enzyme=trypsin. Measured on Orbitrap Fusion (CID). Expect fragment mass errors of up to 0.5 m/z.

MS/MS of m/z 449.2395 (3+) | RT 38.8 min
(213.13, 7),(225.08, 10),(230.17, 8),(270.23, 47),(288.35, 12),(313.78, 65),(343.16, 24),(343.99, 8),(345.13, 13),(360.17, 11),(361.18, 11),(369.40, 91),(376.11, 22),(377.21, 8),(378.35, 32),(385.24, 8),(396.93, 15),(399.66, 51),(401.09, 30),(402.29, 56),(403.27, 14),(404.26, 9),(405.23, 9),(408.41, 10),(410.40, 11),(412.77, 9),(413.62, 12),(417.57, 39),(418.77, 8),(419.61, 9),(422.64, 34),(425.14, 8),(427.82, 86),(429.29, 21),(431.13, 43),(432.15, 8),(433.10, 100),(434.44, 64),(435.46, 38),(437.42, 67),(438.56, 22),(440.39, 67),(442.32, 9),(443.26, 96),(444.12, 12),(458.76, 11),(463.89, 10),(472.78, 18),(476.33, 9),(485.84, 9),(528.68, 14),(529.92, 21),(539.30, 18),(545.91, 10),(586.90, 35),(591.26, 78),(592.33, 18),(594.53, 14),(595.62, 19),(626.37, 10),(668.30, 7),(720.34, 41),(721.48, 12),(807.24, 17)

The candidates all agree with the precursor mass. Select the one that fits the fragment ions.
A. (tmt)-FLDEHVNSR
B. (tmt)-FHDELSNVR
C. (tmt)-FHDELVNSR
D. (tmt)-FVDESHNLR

D = (tmt)-FVDESHNLR.

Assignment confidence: 99%
Annotated peaks: 270.23 (y4++); 288.35 (y2+); 313.78 (y5++); 378.35 (y6++); 385.24 (y3-NH3+); 402.29 (y3+); 403.27 (y3+ iso1); 443.26 (precursor-H2O+++); 463.89 (b6-H2O++); 472.78 (b6++); 476.33 (b2+); 529.92 (b7++); 539.30 (y4+); 591.26 (b3+); 592.33 (b3+ iso1); 626.37 (y5+); 720.34 (b4+); 721.48 (b4+ iso1); 807.24 (b5+)